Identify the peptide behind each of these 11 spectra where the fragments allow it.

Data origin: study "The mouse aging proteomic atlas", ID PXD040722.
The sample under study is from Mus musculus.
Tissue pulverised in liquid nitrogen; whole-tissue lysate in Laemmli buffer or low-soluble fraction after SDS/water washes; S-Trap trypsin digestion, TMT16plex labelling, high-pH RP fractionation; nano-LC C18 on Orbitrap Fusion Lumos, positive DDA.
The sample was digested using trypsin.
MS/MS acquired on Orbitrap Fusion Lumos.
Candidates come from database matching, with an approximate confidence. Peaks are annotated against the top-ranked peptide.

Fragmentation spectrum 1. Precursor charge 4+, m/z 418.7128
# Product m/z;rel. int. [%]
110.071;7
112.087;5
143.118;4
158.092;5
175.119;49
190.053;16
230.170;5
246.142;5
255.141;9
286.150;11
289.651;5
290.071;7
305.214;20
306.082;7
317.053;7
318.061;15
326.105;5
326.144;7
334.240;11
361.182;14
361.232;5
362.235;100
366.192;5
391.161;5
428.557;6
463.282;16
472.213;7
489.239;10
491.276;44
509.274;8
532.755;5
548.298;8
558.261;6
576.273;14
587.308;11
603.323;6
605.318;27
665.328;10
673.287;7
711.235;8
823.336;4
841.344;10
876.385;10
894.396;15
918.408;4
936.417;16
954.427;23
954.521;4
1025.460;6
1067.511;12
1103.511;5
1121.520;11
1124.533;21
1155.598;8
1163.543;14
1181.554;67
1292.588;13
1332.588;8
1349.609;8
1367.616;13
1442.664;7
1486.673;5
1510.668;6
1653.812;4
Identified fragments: none made
Possible peptides: no reliable match

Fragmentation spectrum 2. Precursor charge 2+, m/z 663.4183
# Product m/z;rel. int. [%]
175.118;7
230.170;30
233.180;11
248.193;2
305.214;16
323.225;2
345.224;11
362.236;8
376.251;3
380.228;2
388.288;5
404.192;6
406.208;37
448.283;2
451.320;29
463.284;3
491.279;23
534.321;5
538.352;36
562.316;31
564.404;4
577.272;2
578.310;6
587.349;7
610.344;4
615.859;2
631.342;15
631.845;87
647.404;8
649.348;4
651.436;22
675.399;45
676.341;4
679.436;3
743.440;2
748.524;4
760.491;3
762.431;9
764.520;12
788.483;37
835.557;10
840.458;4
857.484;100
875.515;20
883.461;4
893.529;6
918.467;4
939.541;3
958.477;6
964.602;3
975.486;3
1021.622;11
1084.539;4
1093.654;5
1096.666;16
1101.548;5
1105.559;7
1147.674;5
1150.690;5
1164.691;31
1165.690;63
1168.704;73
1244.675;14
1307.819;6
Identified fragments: 451.320 -> y1 +K(+304.21) | 564.404 -> y2 +I | 651.436 -> y3 +S | 764.520 -> y4 +L | 835.557 -> y5 +A | 964.602 -> y6 +Q(+0.98) | 362.236 -> b1 +(+304.21)-G | 491.279 -> b2 +Q(+0.98) | 562.316 -> b3 +A | 675.399 -> b4 +L | 762.431 -> b5 +S | 875.515 -> b6 +I | 463.284 -> a2 | 534.321 -> a3 | 647.404 -> a4 | 305.214 -> intact tag
Possible peptides:
  (+304.21)-GQ(+0.98)ALSIK(+304.21), probability 98%

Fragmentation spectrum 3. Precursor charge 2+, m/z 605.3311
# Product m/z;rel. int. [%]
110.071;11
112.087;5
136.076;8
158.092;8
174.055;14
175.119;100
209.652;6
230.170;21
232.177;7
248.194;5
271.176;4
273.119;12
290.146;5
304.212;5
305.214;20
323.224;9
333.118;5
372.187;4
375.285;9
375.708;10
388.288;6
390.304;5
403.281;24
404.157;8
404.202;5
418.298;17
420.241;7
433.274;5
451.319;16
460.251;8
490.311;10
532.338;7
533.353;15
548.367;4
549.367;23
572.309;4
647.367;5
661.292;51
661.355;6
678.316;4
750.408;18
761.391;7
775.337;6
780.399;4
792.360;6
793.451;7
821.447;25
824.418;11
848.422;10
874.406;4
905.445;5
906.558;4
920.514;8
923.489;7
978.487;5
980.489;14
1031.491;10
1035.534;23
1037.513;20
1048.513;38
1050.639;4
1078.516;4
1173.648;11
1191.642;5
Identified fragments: 175.119 -> y1 +R | 290.146 -> y2 +D | 460.251 -> y4 +AV | 678.316 -> y5 +W(+31.99) | 792.360 -> y6 +N | 418.298 -> b1 +(+304.21)-L | 532.338 -> b2 +N | 750.408 -> b3 +W(+31.99) | 821.447 -> b4 +A | 920.514 -> b5 +V | 1035.534 -> b6 +D | 158.092 -> y1-NH3 | 273.119 -> y2-NH3 | 372.187 -> y3-NH3 | 661.292 -> y5-NH3 | 775.337 -> y6-NH3 | 390.304 -> a1 | 793.451 -> a4 | 333.118 -> internal NW(+31.99) | 404.157 -> internal NW(+31.99)A | 112.087 -> imm R-NH3 | 305.214 -> intact tag
Possible peptides:
  (+304.21)-LNW(+31.99)AVDR, probability 90%

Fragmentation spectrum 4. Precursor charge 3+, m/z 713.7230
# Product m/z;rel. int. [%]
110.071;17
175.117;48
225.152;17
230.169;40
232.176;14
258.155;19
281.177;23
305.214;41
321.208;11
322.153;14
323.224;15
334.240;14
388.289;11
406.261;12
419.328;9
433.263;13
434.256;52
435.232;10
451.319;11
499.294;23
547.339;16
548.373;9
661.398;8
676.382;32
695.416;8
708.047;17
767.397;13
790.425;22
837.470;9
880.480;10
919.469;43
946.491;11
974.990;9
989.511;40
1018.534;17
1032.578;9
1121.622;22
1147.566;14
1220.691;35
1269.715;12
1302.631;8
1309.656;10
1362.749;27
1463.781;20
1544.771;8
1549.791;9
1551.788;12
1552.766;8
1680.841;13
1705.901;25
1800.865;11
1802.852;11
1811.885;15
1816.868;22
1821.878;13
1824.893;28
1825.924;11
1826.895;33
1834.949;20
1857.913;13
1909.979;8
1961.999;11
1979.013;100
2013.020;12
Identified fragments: 175.117 -> y1 +R | 1121.622 -> y6 | 1220.691 -> y7 +V | 1463.781 -> y9 +NE | 1705.901 -> y11 +LE | 434.256 -> b1 +(+304.21)-E | 547.339 -> b2 +L | 676.382 -> b3 +E | 790.425 -> b4 +N | 919.469 -> b5 +E | 1018.534 -> b6 +V | 406.261 -> a1 | 708.047 -> p-NH3+++ | 305.214 -> intact tag
Possible peptides:
  (+304.21)-ELENEVENE(+14.02)QK(+304.21)R, probability 60%
  (+304.21)-ELENEVE(+14.02)NEQK(+304.21)R, probability 30%
Positional isomers that this scan does not fully resolve.

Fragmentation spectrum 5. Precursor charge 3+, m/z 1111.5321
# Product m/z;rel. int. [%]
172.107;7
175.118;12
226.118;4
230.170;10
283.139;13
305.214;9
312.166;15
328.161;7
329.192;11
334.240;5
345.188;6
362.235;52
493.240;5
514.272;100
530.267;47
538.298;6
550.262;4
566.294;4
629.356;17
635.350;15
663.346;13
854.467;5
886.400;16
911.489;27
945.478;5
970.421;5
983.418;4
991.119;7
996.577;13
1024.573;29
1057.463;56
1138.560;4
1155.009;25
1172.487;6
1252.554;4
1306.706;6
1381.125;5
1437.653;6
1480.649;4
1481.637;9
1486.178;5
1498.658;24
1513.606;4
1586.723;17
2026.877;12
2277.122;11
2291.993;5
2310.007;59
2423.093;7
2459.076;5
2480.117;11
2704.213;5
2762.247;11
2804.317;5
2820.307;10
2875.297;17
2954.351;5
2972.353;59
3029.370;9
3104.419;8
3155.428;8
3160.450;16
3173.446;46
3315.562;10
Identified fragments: 175.118 -> y1 +R | 329.192 -> y3 +PG | 514.272 -> y5 +GQ | 886.400 -> y9 | 1057.463 -> y11 +GN | 1172.487 -> y12 +D | 1498.658 -> y15 +P(+15.99)GR | 2026.877 -> y21 | 1155.009 -> y24++ +PGQ | 2704.213 -> y28 | 1381.125 -> y29++ +G | 1437.653 -> y30++ +P(+15.99) | 1486.178 -> y31++ +P | 991.119 -> y31+++ | 362.235 -> b1 +(+304.21)-G | 629.356 -> b4 +PP(+15.99)G | 854.467 -> b6 +PQ | 911.489 -> b7 +G | 1024.573 -> b8 +L | 1306.706 -> b11 +PGQ | 1138.560 -> b21++ | 312.166 -> y3-NH3 | 983.418 -> y10-NH3 | 1480.649 -> y15-H2O | 1481.637 -> y15-NH3 | 2291.993 -> y24-NH3 | 334.240 -> a1 | 996.577 -> a8 | 226.118 -> internal PQ | 283.139 -> internal GPQ | 493.240 -> internal PP(+15.99)GPQ | 550.262 -> internal PP(+15.99)GPQG | 566.294 -> internal P(+15.99)GPQGL | 305.214 -> intact tag
Possible peptides:
  (+304.21)-GPP(+15.99)GPQGLPGQP(+15.99)GTAGEP(+15.99)GRDGNP(+15.99)GSDGQPGR, probability 25%
  (+304.21)-GPP(+15.99)GPQGLPGQP(+15.99)GTAGEP(+15.99)GRDGNPGSDGQP(+15.99)GR, probability 15%
Positional isomers that this scan does not fully resolve.

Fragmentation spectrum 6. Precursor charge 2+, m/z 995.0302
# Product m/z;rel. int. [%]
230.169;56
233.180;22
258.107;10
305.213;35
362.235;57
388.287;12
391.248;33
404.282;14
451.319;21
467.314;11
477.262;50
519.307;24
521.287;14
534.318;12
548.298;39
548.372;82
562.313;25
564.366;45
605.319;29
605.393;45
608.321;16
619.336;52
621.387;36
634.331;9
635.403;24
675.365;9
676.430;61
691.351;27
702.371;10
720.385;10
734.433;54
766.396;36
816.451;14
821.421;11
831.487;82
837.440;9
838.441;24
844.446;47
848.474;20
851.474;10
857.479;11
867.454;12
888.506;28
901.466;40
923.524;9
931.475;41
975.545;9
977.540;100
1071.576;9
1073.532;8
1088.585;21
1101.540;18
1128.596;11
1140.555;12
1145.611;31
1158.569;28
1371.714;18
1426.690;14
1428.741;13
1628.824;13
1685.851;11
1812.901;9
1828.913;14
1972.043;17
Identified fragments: 451.319 -> y1 +K(+304.21) | 564.366 -> y2 +P(+15.99) | 621.387 -> y3 +G | 734.433 -> y4 +P(+15.99) | 831.487 -> y5 +P | 888.506 -> y6 +G | 975.545 -> y7 +S | 1088.585 -> y8 +P(+15.99) | 1145.611 -> y9 +G | 362.235 -> b1 +(+304.21)-G | 562.313 -> b3 +P(+15.99)S | 619.336 -> b4 +G | 844.446 -> b6 +PQ | 901.466 -> b7 +G | 1101.540 -> b9 +P(+15.99)S | 1158.569 -> b10 +G | 1140.555 -> b10-H2O | 534.318 -> a3 | 816.451 -> a6 | 258.107 -> internal P(+15.99)SG | 305.213 -> intact tag
Possible peptides:
  (+304.21)-GP(+15.99)SGPQGP(+15.99)SGPP(+15.99)GP(+15.99)K(+304.21), probability 70%

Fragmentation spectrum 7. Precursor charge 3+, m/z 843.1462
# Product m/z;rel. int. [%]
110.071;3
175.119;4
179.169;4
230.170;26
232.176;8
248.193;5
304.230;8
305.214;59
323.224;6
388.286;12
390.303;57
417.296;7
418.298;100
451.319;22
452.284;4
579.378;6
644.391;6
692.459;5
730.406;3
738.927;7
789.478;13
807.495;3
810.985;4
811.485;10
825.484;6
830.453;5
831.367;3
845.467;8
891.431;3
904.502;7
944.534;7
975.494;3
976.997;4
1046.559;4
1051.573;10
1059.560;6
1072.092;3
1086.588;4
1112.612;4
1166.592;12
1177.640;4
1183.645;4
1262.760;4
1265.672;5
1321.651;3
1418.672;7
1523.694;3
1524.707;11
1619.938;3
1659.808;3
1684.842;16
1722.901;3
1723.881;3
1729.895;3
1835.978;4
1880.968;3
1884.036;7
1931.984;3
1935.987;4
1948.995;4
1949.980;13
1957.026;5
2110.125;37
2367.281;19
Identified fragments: 451.319 -> y1 +K(+304.21) | 579.378 -> y2 +Q | 692.459 -> y3 +I | 789.478 -> y4 +D(-18.01) | 904.502 -> y5 +D | 1051.573 -> y6 +F | 1166.592 -> y7 +D | 1265.672 -> y8 +V | 1884.036 -> y11 +GEK(+304.21) | 2110.125 -> y13 +PE | 418.298 -> b1 +(+304.21)-I | 644.391 -> b3 +PE | 830.453 -> b5 +GE | 1262.760 -> b6 +K(+304.21) | 738.927 -> b8++ +VD | 1835.978 -> b11 +FDD(-18.01) | 1046.559 -> y13-H2O++ | 390.303 -> a1 | 845.467 -> internal PEGEK(+304.21) | 944.534 -> internal PEGEK(+304.21)V | 305.214 -> intact tag
Possible peptides:
  (+304.21)-IPEGEK(+304.21)VDFDD(-18.01)IQK(+304.21), probability 75%
  (+304.21)-IPEGEK(+304.21)VDFD(-18.01)DIQK(+304.21), probability 10%
Positional isomers that this scan does not fully resolve.

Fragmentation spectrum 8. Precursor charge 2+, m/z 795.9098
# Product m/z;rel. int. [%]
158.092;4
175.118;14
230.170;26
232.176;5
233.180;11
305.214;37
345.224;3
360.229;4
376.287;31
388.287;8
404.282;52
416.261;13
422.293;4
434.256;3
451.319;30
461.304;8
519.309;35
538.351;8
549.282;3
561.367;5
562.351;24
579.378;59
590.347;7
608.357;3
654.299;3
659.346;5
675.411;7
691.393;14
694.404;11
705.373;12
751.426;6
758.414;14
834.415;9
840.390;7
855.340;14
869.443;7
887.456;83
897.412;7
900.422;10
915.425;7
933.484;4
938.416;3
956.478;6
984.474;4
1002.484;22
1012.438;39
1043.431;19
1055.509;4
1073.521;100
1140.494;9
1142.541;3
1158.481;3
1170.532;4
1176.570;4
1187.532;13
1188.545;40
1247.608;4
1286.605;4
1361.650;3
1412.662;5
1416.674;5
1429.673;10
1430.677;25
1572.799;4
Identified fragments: 451.319 -> y1 +K[+304.2071] | 579.378 -> y2 +Q | 694.404 -> y3 +N[+0.9840] | 751.426 -> y4 +G | 900.422 -> y5 +C[+45.9877] | 1187.532 -> y8 +GTE | 404.282 -> b1 +[+304.2071]-V | 461.304 -> b2 +G | 562.351 -> b3 +T | 691.393 -> b4 +E | 840.390 -> b5 +C[+45.9877] | 897.412 -> b6 +G | 1012.438 -> b7 +N[+0.9840] | 1140.494 -> b8 +Q | 561.367 -> y2-H2O | 376.287 -> a1 | 305.214 -> intact tag
Possible peptides:
  [+304.2071]-VGTEC[+45.9877]GN[+0.9840]QK[+304.2071], probability 90%

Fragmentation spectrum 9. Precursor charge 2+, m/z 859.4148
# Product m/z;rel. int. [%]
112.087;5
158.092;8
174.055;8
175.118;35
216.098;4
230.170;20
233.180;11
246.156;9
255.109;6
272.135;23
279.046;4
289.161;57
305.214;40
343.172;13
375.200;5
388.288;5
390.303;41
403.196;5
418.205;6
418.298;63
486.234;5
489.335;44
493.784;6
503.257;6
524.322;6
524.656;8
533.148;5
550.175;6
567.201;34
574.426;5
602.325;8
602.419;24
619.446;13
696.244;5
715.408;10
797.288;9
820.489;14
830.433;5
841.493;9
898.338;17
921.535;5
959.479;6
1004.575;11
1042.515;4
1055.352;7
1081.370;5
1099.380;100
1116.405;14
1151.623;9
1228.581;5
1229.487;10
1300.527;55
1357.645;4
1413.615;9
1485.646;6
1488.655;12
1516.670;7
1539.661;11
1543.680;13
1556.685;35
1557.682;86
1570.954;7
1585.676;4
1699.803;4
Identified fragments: 175.118 -> y1 +R | 289.161 -> y2 +N | 418.205 -> y3 +E | 567.201 -> y4 +C[+45.9877] | 696.244 -> y5 +E | 797.288 -> y6 +T | 898.338 -> y7 +T | 1116.405 -> y8 +W[+31.9898] | 1229.487 -> y9 +I | 1300.527 -> y10 +A | 418.298 -> b1 +[+304.2071]-I | 489.335 -> b2 +A | 602.419 -> b3 +I | 820.489 -> b4 +W[+31.9898] | 921.535 -> b5 +T | 1151.623 -> b7 +TE | 158.092 -> y1-NH3 | 272.135 -> y2-NH3 | 550.175 -> y4-NH3 | 1099.380 -> y8-NH3 | 1004.575 -> b6-H2O | 390.303 -> a1 | 574.426 -> a3 | 279.046 -> internal EC[+45.9877] | 403.196 -> internal AIW[+31.9898] | 112.087 -> imm R-NH3 | 305.214 -> intact tag
Possible peptides:
  [+304.2071]-IAIW[+31.9898]TTEC[+45.9877]ENR, probability 40%

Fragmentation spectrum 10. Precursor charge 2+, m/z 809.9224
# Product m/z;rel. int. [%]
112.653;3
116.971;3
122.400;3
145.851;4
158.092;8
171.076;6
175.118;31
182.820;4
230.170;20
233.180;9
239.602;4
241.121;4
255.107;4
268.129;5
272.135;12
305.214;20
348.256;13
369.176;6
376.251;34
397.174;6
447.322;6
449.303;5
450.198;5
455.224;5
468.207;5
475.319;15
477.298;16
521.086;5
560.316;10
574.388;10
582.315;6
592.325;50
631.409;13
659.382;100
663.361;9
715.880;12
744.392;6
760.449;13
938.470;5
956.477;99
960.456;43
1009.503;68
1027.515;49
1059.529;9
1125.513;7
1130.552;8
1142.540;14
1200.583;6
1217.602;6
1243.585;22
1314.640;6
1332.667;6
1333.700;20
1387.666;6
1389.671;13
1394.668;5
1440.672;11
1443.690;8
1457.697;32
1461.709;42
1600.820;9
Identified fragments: 175.118 -> y1 +R | 560.316 -> y5 | 659.382 -> y6 +V | 956.477 -> y9 +EAD(-18.01) | 1027.515 -> y10 +A | 1142.540 -> y11 +D | 1243.585 -> y12 +T | 376.251 -> b1 +(+304.21)-A | 477.298 -> b2 +T | 592.325 -> b3 +D | 663.361 -> b4 +A | 960.456 -> b7 +EAD(-18.01) | 1059.529 -> b8 +V | 1130.552 -> b9 +A | 1217.602 -> b10 +S | 158.092 -> y1-NH3 | 272.135 -> y2-NH3 | 938.470 -> y9-H2O | 1009.503 -> y10-H2O | 1125.513 -> y11-NH3 | 348.256 -> a1 | 449.303 -> a2 | 268.129 -> internal AD(-18.01)V | 397.174 -> internal EAD(-18.01)V | 305.214 -> intact tag
Possible peptides:
  (+304.21)-ATDAEAD(-18.01)VASLNR, probability 50%
  (+304.21)-ATDAE(-18.01)ADVASLNR, probability 35%
Positional isomers that this scan does not fully resolve.

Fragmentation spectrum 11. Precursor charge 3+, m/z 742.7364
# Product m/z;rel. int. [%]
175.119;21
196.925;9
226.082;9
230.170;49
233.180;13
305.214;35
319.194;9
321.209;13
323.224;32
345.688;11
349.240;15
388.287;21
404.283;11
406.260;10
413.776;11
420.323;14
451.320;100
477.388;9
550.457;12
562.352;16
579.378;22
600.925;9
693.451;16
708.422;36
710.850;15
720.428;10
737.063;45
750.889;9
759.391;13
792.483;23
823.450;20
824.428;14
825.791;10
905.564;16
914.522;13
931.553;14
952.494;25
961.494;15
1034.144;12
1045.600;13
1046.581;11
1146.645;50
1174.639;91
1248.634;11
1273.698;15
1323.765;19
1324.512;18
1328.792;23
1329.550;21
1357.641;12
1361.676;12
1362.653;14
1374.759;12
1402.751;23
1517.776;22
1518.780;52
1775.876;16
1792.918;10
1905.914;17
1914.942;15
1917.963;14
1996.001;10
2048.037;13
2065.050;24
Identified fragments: 451.320 -> y1 +K(+304.21) | 579.378 -> y2 +Q | 708.422 -> y3 +E | 823.450 -> y4 +N(+0.98) | 952.494 -> y5 +E | 404.283 -> b1 +(+304.21)-V | 931.553 -> b5 | 1045.600 -> b6 +N | 1174.639 -> b7 +E | 1273.698 -> b8 +V | 1402.751 -> b9 +E | 1517.776 -> b10 +N(+0.98) | 759.391 -> b10++ | 562.352 -> y2-NH3 | 914.522 -> b5-NH3 | 1146.645 -> a7 | 1374.759 -> a9 | 305.214 -> intact tag | 1518.780 -> b10 isotope
Possible peptides:
  (+304.21)-VRELENEVEN(+0.98)EQK(+304.21) with an M+1 precursor, probability 90%